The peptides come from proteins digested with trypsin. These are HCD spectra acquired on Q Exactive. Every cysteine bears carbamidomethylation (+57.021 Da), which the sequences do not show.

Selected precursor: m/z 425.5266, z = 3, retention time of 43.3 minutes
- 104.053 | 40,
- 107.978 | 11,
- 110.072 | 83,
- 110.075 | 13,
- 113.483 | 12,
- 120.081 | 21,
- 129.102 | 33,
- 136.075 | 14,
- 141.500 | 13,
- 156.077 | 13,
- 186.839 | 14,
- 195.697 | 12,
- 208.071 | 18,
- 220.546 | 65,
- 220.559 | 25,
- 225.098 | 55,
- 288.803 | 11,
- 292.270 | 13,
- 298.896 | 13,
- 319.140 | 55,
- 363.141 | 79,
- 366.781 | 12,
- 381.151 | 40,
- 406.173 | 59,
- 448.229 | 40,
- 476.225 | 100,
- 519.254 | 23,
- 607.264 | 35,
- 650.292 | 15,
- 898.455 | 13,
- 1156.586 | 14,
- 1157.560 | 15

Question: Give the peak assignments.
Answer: {"319.140": "y2+ +HY", "406.173": "y3+ +S", "519.254": "y4+ +L", "650.292": "y5+ +M", "381.151": "b3+ +ENH", "363.141": "b3-H2O+", "476.225": "b4-H2O+", "607.264": "b5-H2O+", "225.098": "internal SH", "104.053": "M immonium", "110.072": "H immonium", "136.075": "Y immonium"}

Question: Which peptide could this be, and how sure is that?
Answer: ENHLMMLSHY (confidence 0.99)